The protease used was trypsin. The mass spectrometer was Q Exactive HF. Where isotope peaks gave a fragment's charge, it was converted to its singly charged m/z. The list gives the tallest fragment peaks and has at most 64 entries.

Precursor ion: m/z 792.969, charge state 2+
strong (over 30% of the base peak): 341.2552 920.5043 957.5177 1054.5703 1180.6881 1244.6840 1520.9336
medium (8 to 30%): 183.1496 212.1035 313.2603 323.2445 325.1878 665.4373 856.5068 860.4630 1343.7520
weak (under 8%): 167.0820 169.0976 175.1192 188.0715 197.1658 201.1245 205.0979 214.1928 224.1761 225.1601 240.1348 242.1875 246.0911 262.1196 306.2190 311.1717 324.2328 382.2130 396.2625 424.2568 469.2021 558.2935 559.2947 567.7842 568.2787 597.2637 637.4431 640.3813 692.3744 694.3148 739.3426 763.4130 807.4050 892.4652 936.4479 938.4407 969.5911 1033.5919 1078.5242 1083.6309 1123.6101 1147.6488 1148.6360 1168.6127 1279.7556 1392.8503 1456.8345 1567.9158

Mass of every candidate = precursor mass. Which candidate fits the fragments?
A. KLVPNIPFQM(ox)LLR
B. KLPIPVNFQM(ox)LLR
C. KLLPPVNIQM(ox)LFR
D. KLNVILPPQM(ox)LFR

Answer: A

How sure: 0.99
Explained peaks: 175.1192 [y1], 920.5043 [y7], 1033.5919 [y8], 1244.6840 [y10], 1343.7520 [y11], 1456.8345 [y12], 242.1875 [b2], 341.2552 [b3], 665.4373 [b6], 856.5068 [y7-CH4SO], 969.5911 [y8-CH4SO], 1083.6309 [y9-CH4SO], 1180.6881 [y10-CH4SO], 1279.7556 [y11-CH4SO], 224.1761 [b2-H2O], 225.1601 [b2-NH3], 323.2445 [b3-H2O], 324.2328 [b3-NH3], 214.1928 [a2], 313.2603 [a3], 637.4431 [a6], 212.1035 [internal PN], 311.1717 [internal VPN], 325.1878 [internal PNI], 424.2568 [internal LVPN]